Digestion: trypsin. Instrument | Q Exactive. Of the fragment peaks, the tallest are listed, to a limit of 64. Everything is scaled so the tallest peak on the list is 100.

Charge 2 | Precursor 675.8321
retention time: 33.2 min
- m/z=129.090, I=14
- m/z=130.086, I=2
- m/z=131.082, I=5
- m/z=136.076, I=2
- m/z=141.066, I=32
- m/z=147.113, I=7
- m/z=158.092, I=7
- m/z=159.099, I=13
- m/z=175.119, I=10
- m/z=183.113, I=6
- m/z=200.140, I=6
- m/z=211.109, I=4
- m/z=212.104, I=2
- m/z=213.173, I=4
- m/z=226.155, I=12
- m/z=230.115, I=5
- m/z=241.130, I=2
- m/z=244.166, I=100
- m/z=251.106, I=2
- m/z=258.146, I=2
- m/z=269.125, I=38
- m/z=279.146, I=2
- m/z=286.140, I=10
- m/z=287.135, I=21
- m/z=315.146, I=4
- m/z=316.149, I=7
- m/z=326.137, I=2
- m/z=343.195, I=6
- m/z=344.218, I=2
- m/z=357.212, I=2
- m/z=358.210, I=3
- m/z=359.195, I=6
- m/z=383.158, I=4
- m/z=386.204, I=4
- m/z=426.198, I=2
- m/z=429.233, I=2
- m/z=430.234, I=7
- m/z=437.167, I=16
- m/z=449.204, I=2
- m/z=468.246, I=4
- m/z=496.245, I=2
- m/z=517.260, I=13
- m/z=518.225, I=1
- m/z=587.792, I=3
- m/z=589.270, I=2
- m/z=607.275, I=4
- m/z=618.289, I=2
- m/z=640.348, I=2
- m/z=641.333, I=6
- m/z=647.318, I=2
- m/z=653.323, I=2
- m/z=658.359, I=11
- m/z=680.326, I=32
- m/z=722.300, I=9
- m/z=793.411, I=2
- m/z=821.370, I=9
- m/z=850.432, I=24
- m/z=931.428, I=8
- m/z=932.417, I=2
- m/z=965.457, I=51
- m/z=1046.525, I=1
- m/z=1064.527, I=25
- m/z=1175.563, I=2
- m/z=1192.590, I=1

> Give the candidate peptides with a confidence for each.
* GTQVDGIYSADPK, 99%

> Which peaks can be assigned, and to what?
y1-NH3 = 130.086, a2 = 131.082, imm Y = 136.076, b2-H2O = 141.066, y1 = 147.113, int TQ-H2O = 212.104, y2-H2O = 226.155, int TQ = 230.115, y2 = 244.166, b3-H2O = 269.125, int DGI = 286.140, b3 = 287.135, a4 = 358.210, y3 = 359.195, b4 = 386.204, y4 = 430.234, int YSAD = 437.167, int DGIY = 449.204, y5 = 517.260, y11-H2O(2+) = 587.792, y12(2+) = 647.318, b7-H2O = 653.323, y6 = 680.326, y7 = 793.411, y8 = 850.432, y9 = 965.457, y10-H2O = 1046.525, y10 = 1064.527, y11-NH3 = 1175.563, y11 = 1192.590

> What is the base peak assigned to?
Peak at m/z 244.166, assigned y2: the last 2 residues (PK), charge 1+.

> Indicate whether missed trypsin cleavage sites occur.
Count: 0.

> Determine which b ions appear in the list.
b3 and b4.